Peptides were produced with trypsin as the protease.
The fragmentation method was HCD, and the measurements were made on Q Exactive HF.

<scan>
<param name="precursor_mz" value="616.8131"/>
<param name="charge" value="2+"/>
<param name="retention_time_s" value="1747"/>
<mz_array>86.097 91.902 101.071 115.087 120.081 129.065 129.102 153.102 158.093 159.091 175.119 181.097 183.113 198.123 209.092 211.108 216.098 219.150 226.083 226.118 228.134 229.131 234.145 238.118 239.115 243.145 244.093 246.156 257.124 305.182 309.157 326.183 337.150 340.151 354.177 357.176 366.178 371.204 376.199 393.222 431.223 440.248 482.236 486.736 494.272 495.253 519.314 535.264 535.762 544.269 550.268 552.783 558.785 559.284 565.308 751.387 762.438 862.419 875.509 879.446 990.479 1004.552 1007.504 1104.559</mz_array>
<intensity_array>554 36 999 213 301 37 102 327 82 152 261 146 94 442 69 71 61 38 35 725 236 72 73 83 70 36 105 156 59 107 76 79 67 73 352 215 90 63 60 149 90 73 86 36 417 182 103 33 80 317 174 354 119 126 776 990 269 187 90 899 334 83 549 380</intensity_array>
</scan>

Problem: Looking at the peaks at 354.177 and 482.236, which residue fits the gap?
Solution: The gap amounts to 128.059; the matching residue is glutamine (Q) at residue mass 128.059.

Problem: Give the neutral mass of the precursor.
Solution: Computed: 1231.612 Da. Method: (m/z − 1.00728) × 2.

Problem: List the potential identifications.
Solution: [+57.0215]-APQQWATFAR
Assignment confidence: 0.85
Also possible: another sequence or form (confidence 0.15)

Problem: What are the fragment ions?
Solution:
* 101.071 = a1+
* 120.081 = immonium F
* 129.065 = b1+
* 158.093 = y1-NH3+
* 159.091 = immonium W
* 175.119 = y1+
* 198.123 = a2+
* 226.118 = b2+
* 229.131 = y2-NH3+
* 246.156 = y2+
* 257.124 = int(QQ)
* 326.183 = a3+
* 337.150 = b3-NH3+
* 354.177 = b3+
* 376.199 = y6++
* 393.222 = y3+
* 431.223 = y7-H2O++
* 482.236 = b4+
* 494.272 = y4+
* 495.253 = y8-H2O++
* 544.269 = y9-NH3++
* 552.783 = y9++
* 565.308 = y5+
* 751.387 = y6+
* 862.419 = y7-NH3+
* 879.446 = y7+
* 990.479 = y8-NH3+
* 1007.504 = y8+
* 1104.559 = y9+

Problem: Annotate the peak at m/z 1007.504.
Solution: m/z 1007.504, ion y8+, the last 8 residues (QQWATFAR), charge 1+.

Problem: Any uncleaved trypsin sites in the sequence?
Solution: No missed sites.

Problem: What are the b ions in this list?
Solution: b1, b2, b3 and b4.

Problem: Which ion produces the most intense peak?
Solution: The annotation at m/z 101.071 is a1+, which stands for the first residue (A), charge 1+, minus CO.